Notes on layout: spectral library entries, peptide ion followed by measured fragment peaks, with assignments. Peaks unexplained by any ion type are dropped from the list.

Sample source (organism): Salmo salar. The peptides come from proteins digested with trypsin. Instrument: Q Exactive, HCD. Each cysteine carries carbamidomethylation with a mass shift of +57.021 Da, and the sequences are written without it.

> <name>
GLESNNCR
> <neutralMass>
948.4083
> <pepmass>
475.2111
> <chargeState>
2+
n m/z INTENSITY Ion
1 102.055 14 Imm-E
2 112.087 4 Imm-R-NH3
3 143.118 100 a2
4 171.113 34 b2
5 175.119 13 y1
6 189.087 6 int(ES-CO)
7 217.082 6 int(ES)
8 335.150 7 y2
9 432.166 3 y3-NH3
10 449.191 7 y3
11 563.240 9 y4
12 650.268 38 y5
13 761.300 10 y6-H2O
14 762.286 5 y6-NH3
15 779.308 32 y6
$$$$
Estimated confidence: 99%